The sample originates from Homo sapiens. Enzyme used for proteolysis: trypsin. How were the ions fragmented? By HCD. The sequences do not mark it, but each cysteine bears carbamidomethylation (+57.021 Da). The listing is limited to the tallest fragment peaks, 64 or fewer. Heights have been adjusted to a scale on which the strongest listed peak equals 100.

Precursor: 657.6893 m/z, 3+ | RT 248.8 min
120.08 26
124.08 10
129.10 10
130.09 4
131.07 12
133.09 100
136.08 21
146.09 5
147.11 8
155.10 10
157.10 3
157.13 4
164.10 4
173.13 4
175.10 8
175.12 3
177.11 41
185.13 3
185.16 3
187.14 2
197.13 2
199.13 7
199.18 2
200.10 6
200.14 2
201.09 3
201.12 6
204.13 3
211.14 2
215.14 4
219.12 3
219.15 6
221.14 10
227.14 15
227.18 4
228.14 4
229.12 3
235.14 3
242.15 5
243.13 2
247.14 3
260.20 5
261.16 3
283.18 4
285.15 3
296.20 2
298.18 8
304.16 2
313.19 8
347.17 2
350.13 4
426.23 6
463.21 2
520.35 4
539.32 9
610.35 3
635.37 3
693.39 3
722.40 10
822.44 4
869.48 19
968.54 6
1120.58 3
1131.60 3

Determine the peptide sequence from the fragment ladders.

Precursor m/z 657.6893 at 3+ works out to 1970.046 Da neutral mass.

y ions read from the C-terminal end; the starting point is water plus a proton (19.018):
y1 147.11: +128.09 = K
y2 260.20: +113.09 = L/I
y4 520.35: +260.15 = possibly F + L/I
y5 635.37: +115.02 = D
y6 722.40: +87.03 = S
y7 869.48: +147.08 = F
y8 968.54: +99.06 = V
y9 1131.60: +163.06 = Y
Between the last y ion and the whole peptide (MH+): 839.45 = residues left unassigned

b ladder from the N-terminus, baseline proton = 1.007:
b? 227.14: +226.13 = residues left unassigned
b? 298.18: +71.04 = A
b? 426.23: +128.05 = Q
b? 539.32: +113.09 = L/I
b? 610.35: +71.03 = A

Across the two ladders, b 610.35 to the complement of y 1131.60: 230.11 = possibly M + V

From these steps alone: <226.13>AQLA<230.11>YVFSD<260.15>LK. Any L could be I.

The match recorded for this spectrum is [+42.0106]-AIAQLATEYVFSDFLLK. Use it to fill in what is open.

Gap 226.13 -> [+42.0106]-AI (226.132)
Gap 230.11 -> TE (230.090)
Gap 260.15 -> FL (260.152)
Peptide mass: 1970.040 Da (calculated).

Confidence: very strong, 99%
Peak identities:
147.11 y1 +K
260.20 y2 +L
187.14 y3++ +L
520.35 y4 +F
635.37 y5 +D
722.40 y6 +S
869.48 y7 +F
968.54 y8 +V
1131.60 y9 +Y
227.14 b2 +[+42.0106]-AI
298.18 b3 +A
426.23 b4 +Q
539.32 b5 +L
610.35 b6 +A
129.10 y1-H2O
130.09 y1-NH3
693.39 b7-H2O
822.44 b8-H2O
313.19 internal-IAQ
350.13 internal-FSD
463.21 internal-SDFL
120.08 F immonium
136.08 Y immonium